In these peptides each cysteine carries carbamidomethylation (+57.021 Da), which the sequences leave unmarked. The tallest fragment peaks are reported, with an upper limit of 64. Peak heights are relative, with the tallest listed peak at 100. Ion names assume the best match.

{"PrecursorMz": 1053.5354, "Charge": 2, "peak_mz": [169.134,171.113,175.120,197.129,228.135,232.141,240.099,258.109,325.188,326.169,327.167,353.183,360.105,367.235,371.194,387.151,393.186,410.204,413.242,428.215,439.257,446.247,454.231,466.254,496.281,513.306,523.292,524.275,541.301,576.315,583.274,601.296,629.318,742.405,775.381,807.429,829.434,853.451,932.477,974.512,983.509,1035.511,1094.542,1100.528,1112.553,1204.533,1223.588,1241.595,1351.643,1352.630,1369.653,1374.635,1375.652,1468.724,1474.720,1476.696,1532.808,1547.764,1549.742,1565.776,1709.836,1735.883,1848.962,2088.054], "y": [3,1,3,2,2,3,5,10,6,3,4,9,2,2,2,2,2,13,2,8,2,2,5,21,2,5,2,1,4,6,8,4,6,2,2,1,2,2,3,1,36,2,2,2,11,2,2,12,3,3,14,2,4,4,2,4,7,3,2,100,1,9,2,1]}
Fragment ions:
y14 1565.776
y9 983.509
y4 466.254
y12 1369.653
b4-H2O 410.204
y11 1241.595
y10 1112.553
b2 258.109
b3-H2O 353.183
y16 1735.883
int PVQEE 583.274
b4 428.215
int PVQ 325.188
y5 629.318
b2-H2O 240.099
int PVQE 454.231
a5 513.306
y13 1468.724
b5 541.301
y1 175.120
y12-NH3 1352.630
y14-H2O 1547.764
y2 232.141
int PV-CO 169.134
y12-H2O 1351.643
y6 742.405
b5-H2O 523.292
y17 1848.962
y7 829.434
int QEE 387.151
b3 371.194
int VQ 228.135
int PV 197.129
y11-H2O 1223.588
int GLPV 367.235
y10-H2O 1094.542
b5-NH3 524.275
int LG 171.113
Candidate: EQLGLPVQEEPGSLYPHGR
Certainty: secure
Source protein: L-noviosyl transferase (novM2, A0ABY3YWG7)
Protein positions: 165-183

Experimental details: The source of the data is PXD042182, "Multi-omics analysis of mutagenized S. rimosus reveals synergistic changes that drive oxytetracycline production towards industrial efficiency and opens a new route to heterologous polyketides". Organism of origin: Streptomyces rimosus subsp. rimosus. Recorded for this sample: material: cells. For digestion, trypsin was used. For these measurements the instrument was Q Exactive HF. Processing: isotope clusters collapsed and converted to charge 1; other peaks left as measured.